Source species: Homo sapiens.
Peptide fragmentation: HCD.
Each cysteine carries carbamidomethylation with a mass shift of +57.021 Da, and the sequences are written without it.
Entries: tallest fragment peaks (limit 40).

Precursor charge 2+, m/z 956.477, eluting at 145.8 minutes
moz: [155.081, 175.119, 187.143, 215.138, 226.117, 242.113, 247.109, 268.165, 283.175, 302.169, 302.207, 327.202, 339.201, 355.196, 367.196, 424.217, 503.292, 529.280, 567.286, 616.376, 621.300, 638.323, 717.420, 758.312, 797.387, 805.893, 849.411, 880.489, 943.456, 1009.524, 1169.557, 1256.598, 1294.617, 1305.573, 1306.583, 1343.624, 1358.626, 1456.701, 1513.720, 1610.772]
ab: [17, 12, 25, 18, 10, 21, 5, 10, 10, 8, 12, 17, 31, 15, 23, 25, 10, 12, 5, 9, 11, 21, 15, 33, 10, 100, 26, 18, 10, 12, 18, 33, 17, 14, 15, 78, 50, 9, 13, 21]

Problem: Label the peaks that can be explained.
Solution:
155.081 → int PG
175.119 → y1
187.143 → a2
215.138 → b2
242.113 → int SPG
268.165 → int PGI
302.169 → b3
355.196 → int ISPG
503.292 → y4
616.376 → y5
717.420 → y6
797.387 → y14-NH3++
805.893 → y14++
849.411 → y15++
880.489 → y7
1009.524 → y8
1169.557 → y9
1256.598 → y10
1343.624 → y11
1456.701 → y12
1513.720 → y13
1610.772 → y14

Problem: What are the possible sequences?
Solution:
1. TISPGISSCEYTLNTLR - very strong, 99%